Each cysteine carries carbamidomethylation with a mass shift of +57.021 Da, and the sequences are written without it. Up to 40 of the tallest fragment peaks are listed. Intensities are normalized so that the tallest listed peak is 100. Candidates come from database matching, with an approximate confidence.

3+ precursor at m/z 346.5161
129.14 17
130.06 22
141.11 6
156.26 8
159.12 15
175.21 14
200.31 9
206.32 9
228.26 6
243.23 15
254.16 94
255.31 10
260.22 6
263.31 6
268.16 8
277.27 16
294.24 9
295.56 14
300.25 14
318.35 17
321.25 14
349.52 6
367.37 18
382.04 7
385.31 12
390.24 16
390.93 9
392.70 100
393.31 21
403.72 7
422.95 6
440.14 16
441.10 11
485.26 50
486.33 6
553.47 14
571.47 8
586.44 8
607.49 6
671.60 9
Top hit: RPLWM(+15.99)YR, 98%
Mods: oxidation on M5
Calculated monoisotopic mass: 1036.5277 Da
Precursor error: -1.1 ppm
Matched intensity: 56%
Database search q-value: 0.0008
Measured neutral mass: 1036.526 Da
Residues whose order the peaks leave open: R1-P2, M5-Y6
What each peak is:
* 175.21 = y1 +R
* 485.26 = y3 +M(+15.99)Y
* 243.23 = y3 2+
* 392.70 = y5 2+ +LW
* 254.16 = b2 +RP
* 367.37 = b3 +L
* 553.47 = b4 +W
* 277.27 = b4 2+
* 321.25 = y2-NH3
* 129.14 = a1
* 159.12 = immonium W
* 486.33 = y3 M+1

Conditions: organism=Sus scrofa domesticus. Conditions of this sample: strain: Pietrain; material: epididymal spermatozoa; health: mature fertile; fraction: gel band 19; extract: SDS extraction, SDS-PAGE in-gel tryptic digest. Digested with trypsin. The instrument was LTQ Orbitrap Velos, and the fragmentation method was CID. Fragment m/z values are accurate only to about 0.5.